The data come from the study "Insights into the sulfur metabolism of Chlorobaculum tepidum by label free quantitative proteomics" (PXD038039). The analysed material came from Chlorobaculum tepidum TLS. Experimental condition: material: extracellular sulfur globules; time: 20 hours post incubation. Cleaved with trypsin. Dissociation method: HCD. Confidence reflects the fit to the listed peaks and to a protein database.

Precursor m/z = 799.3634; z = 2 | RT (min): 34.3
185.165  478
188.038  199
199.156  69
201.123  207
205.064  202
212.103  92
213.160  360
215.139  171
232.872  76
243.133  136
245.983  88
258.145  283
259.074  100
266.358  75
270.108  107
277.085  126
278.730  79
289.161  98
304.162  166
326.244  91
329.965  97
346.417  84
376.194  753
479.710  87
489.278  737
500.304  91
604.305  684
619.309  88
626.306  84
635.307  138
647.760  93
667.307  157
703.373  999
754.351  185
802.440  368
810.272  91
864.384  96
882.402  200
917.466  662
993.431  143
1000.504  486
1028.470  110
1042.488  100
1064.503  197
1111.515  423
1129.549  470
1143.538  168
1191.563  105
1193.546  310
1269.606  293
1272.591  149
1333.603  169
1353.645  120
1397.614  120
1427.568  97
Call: SIGM(ox)EM(ox)DVVDISNR (secure, 99%)
Molecular formula: C63H108N18O26S2
Error: -0.1 ppm
Share of listed intensity explained: 56%
Bonds covered: 11 of 13
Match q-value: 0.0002
From protein: Transcriptional regulator (CT1002, Q8KDP3)
Position in protein: 79-92
Measured neutral mass: 1596.712 Da
Ions assigned: [(201.123, "b2"), (205.064, "int(GM(ox))"), (258.145, "b3"), (259.074, "int(M(ox)E-H2O)"), (277.085, "int(M(ox)E)"), (289.161, "y2"), (376.194, "y3"), (489.278, "y4"), (604.305, "y5"), (703.373, "y6"), (802.440, "y7"), (917.466, "y8"), (1000.504, "y9-CH4SO"), (1064.503, "y9"), (1129.549, "y10-CH4SO"), (1193.546, "y10"), (1333.603, "y12-CH4SO"), (1397.614, "y12")]